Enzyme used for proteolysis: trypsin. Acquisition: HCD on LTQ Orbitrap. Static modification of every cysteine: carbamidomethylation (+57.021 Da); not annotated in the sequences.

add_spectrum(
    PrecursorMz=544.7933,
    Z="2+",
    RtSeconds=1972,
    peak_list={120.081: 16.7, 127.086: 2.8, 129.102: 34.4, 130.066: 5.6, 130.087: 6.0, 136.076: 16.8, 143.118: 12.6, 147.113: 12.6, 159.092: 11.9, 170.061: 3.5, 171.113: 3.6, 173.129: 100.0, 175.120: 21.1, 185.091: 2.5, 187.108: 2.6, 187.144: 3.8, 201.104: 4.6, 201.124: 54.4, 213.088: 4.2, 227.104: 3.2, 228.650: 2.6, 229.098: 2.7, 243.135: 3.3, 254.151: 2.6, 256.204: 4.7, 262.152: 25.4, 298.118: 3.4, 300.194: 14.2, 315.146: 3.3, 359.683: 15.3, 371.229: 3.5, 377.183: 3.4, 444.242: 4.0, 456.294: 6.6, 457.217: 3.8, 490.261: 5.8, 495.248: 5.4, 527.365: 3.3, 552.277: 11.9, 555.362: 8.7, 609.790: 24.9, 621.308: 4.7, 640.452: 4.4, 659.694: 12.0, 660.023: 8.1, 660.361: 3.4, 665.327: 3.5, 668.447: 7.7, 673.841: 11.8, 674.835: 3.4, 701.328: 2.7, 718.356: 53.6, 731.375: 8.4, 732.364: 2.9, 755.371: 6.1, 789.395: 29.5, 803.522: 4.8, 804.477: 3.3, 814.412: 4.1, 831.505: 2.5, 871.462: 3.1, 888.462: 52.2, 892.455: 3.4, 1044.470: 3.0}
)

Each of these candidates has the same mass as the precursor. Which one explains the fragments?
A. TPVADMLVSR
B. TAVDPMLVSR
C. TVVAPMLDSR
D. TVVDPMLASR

Choice C, TVVAPMLDSR.

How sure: almost certain, 99%
Fragment annotation: internal VA-CO at 143.118, internal VA at 171.113, a2+ at 173.129, y1+ at 175.120, b2+ at 201.124, y2+ at 262.152, b3+ at 300.194, y6++ at 359.683, b4+ at 371.229, y3+ at 377.183, internal PMLD at 457.217, y4+ at 490.261, y5+ at 621.308, y6-NH3+ at 701.328, y6+ at 718.356, y7+ at 789.395, y8+ at 888.462